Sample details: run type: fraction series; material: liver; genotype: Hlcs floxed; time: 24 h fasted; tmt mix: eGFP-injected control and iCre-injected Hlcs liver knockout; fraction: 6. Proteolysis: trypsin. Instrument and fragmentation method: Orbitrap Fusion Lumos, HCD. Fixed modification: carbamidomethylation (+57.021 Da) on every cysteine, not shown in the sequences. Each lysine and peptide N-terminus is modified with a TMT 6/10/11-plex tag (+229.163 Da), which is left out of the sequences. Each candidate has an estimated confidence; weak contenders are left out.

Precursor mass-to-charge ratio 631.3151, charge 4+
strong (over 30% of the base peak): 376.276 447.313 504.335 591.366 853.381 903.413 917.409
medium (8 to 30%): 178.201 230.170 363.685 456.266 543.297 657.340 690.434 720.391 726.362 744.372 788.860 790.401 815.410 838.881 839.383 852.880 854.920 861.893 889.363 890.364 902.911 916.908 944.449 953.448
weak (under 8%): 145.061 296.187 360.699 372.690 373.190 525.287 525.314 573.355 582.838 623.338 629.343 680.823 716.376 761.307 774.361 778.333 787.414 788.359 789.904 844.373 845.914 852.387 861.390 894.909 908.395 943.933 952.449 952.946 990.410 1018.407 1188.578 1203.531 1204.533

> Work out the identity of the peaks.
y4 = 591.366, y3 = 504.335, y1 = 376.276, y2 = 447.313, cleaved tag = 230.170, b14^2 = 852.880, b5 = 744.372, b4 = 657.340, b15^2 = 916.908, b6 = 815.410, b5-18 = 726.362, b2 = 456.266, y5 = 690.434, b3 = 543.297, y13^2 M+1 = 790.401, b7 = 944.449, b15-17^2 = 908.395, int GS = 145.061, b10 M+1 = 1204.533, b14-17^2 = 844.373, b13^2 = 788.359, y13^2 = 789.904, y14-17^2 = 845.914, b10 = 1203.531, y4-18 = 573.355, a5 = 716.376, b3-18 = 525.287, a6 = 787.414, y4^2 = 296.187, a4 = 629.343

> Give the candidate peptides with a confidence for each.
PESNSAEGSDRSEEQVSGAK
Match probability: 99%

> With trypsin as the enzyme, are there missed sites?
Cleavage was missed after R11, for a total of 1.

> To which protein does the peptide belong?
2-hydroxyacyl-CoA lyase 1 (Hacl1, Q9QXE0), residues 2 to 21 (other genes whose proteins hold it: 1).

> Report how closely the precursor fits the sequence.
From the calculated m/z, 631.3147, an error of +0.6 ppm follows.

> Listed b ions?
b2, b3, b4, b5, b6, b7, b10, b13, b14 and b15.